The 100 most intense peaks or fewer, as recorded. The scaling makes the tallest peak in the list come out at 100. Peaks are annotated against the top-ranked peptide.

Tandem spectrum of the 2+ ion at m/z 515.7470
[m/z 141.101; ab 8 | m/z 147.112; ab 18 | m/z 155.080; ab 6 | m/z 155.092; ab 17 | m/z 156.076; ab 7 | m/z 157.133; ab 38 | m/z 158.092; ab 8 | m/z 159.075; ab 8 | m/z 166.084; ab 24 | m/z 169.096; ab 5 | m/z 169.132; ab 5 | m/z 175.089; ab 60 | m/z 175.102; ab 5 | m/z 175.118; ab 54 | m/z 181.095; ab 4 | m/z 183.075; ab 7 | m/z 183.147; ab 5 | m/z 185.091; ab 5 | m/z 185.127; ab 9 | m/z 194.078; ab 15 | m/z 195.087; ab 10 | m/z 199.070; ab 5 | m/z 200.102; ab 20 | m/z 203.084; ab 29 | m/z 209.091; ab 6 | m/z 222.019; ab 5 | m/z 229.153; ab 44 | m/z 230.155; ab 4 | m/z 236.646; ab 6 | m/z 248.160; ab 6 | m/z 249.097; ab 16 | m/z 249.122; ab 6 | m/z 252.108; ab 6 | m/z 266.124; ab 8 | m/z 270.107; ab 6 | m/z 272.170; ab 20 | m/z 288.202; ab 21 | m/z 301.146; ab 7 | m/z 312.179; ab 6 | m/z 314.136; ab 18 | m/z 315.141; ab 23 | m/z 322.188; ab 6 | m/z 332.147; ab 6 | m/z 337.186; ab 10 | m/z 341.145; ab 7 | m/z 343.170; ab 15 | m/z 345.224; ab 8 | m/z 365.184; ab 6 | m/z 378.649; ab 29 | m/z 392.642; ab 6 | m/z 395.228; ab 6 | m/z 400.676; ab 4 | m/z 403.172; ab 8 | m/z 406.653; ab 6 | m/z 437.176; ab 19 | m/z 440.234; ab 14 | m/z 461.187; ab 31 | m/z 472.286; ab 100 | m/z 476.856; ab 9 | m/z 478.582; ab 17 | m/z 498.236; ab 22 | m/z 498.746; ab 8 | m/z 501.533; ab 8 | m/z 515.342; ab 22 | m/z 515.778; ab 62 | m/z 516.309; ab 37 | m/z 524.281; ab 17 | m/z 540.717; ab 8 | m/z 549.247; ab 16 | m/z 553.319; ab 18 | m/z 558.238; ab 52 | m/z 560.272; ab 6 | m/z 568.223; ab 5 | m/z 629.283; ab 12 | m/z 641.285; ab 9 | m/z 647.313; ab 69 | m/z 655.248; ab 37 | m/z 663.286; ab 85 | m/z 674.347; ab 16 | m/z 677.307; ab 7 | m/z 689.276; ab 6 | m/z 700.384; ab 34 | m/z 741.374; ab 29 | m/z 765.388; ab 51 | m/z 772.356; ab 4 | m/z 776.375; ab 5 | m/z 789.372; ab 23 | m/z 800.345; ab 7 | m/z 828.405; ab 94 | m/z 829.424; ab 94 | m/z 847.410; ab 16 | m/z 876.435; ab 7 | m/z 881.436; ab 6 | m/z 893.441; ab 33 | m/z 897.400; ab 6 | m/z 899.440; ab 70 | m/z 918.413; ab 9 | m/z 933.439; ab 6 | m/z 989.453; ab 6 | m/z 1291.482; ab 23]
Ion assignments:
y1+	147.112
y2+	248.160
y3+	395.228
y7+	741.374
y8+	828.405
y9+	899.440
b2+	203.084
y9-H2O+	881.436
a2+	175.089
Possible identities: {"MASGSTTFTK": "confident, 99%"}
Chemical formula: C43H71N11O16S
Monoisotopic mass: 1029.4801 Da
Mass error: -0.6 ppm
Explained intensity: 16%
Cleavages seen: 6 of 9
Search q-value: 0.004
Termini: one end was not made by the enzyme
Order taken from the database: G4-T7

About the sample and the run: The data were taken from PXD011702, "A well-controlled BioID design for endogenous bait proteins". Species: Homo sapiens. The sample: strain: HCT116; material: cells; treatment: doxorubicin and biotin; dose: doxorubicin 1 µM; biotin 50 µM; time: 24 h; medium: McCoy's 5A with dialyzed FBS; extract: streptavidin enrichment of biotinylated proteins. Cleavage enzyme: trypsin. Instrument: Q Exactive. Peaks come from MaxQuant's processed lists, in which most multiply charged fragments are given as 1+.